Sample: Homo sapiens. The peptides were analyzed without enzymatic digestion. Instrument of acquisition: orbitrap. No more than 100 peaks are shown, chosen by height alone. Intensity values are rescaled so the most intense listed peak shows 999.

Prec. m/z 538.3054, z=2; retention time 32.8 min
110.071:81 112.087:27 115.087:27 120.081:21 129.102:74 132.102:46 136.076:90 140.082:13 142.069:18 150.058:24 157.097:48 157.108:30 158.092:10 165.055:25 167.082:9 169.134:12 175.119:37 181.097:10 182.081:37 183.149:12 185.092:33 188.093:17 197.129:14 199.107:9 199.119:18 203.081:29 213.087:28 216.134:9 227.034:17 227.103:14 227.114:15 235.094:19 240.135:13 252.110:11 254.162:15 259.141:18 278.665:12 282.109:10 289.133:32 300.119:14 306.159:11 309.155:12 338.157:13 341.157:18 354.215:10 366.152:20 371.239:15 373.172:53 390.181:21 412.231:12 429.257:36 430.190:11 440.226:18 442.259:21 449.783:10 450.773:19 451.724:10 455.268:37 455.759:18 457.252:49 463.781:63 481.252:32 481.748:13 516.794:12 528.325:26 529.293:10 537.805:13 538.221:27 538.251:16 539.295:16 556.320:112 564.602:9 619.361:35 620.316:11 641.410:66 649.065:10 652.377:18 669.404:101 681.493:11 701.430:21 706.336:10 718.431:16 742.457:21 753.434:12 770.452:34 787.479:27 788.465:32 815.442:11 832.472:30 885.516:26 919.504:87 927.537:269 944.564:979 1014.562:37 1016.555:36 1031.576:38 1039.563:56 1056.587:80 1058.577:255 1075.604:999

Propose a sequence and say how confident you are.
RSNVVITRM, probability 99%

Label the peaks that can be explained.
150.06: y1 +M
306.16: y2 +R
619.36: y5 +VIT
718.43: y6 +V
832.47: y7 +N
919.50: y8 +S
457.25: b4
556.32: b5 +V
278.67: b5^2
669.40: b6 +I
770.45: b7 +T
463.78: b8^2 +R
289.13: y2-NH3
390.18: y3-NH3
815.44: y7-NH3
227.11: b2-NH3
341.16: b3-NH3
440.23: b4-NH3
652.38: b6-NH3
455.27: b8-NH3^2
429.26: a4
528.33: a5
641.41: a6
742.46: a7
1075.60: p
112.09: imm R-NH3

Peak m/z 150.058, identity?
The peak at m/z 150.058 belongs to y1, i.e. the last residue (M), charge 1+.